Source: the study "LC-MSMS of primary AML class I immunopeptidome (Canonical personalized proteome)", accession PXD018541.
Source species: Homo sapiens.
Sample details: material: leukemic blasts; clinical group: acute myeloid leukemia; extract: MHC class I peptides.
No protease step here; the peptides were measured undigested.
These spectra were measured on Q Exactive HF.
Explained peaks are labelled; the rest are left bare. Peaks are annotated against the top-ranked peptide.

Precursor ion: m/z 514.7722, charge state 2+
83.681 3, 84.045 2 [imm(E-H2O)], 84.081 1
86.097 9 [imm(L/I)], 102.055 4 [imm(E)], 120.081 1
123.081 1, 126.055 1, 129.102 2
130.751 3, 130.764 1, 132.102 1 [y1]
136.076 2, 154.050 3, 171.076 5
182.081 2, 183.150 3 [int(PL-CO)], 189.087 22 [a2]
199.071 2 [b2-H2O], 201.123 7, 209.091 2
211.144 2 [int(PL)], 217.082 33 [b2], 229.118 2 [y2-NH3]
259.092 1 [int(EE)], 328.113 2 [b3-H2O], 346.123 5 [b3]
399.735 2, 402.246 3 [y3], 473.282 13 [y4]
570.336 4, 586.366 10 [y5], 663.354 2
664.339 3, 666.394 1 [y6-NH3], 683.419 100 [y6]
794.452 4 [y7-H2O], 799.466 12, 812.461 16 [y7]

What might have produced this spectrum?
SEEPLARNL [98%]

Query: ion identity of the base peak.
The peak at m/z 683.419 is assigned to y6, which represents the last 6 residues (PLARNL), charge 1+.

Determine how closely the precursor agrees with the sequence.
0.0 ppm, based on a calculated m/z of 514.7722.

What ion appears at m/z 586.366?
The peak at m/z 586.366 is y5: the last 5 residues (LARNL), charge 1+.